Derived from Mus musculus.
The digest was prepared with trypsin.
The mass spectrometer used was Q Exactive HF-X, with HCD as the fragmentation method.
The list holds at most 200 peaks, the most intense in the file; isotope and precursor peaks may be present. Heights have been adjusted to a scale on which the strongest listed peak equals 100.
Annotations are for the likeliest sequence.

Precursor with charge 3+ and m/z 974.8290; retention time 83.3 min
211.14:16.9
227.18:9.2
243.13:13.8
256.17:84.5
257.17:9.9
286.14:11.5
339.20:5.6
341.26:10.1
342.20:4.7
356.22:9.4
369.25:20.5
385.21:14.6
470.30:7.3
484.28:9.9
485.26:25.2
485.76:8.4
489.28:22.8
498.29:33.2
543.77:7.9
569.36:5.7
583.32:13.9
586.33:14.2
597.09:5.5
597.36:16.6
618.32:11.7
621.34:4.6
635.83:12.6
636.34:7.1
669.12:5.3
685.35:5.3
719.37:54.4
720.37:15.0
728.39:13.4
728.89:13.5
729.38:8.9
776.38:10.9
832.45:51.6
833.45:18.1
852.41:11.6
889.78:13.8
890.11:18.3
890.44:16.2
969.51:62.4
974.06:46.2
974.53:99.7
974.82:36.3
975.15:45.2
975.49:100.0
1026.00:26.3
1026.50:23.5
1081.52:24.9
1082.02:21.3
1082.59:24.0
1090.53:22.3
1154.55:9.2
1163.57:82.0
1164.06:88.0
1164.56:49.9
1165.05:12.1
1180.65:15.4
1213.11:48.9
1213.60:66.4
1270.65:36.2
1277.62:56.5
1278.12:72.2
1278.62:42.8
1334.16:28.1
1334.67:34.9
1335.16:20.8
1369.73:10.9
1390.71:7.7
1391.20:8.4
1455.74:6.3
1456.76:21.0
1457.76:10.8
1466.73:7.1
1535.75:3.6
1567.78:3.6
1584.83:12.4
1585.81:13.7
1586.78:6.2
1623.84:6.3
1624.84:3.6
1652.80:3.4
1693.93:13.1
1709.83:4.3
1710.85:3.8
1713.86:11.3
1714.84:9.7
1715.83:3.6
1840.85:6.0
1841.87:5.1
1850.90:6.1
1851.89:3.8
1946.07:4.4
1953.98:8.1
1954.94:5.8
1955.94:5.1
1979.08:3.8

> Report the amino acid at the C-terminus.
That is arginine (R).

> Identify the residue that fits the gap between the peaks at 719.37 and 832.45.
Difference 113.08, in line with leucine or isoleucine (L/I) (residue mass 113.08).

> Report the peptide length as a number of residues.
26 residues long.

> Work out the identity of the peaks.
y4 = 489.28; y5 = 618.32; y6 = 719.37; y7 = 832.45; y8 = 969.51; y8++ = 485.26; y9 = 1082.59; y11 = 1270.65; y11++ = 635.83; y12 = 1369.73; y13 = 1456.76; y13++ = 728.89; y14 = 1584.83; y15 = 1713.86; y16 = 1850.90; y18++ = 1026.00; y20++ = 1163.57; y21++ = 1213.11; y22++ = 1277.62; y23++ = 1334.16; y23+++ = 889.78; y24++ = 1390.71; b3 = 256.17; b4 = 369.25; b5 = 498.29; b6 = 597.36; b13 = 1466.73; b16 = 1709.83; b18 = 1953.98; y14-NH3 = 1567.78; y19-NH3++ = 1081.52; y20-H2O++ = 1154.55; b14-H2O = 1535.75; a4 = 341.26; a5 = 470.30; a6 = 569.36; int LL = 227.18; int LE = 243.13; int LEV = 342.20; int LLE = 356.22; b3 M+1 = 257.17; y8++ M+1 = 485.76; y11++ M+1 = 636.34; y6 M+1 = 720.37; y7 M+1 = 833.45; y18++ M+1 = 1026.50; y19-NH3++ M+1 = 1082.02; y20++ M+1 = 1164.06; y20++ M+2 = 1164.56; y21++ M+1 = 1213.60; y22++ M+1 = 1278.12; y22++ M+2 = 1278.62; y23++ M+1 = 1334.67; y23++ M+2 = 1335.16; y13 M+1 = 1457.76; y16 M+1 = 1851.89

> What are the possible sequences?
AALLEVFQEAHEQSVGMLHLTESINR [near certain]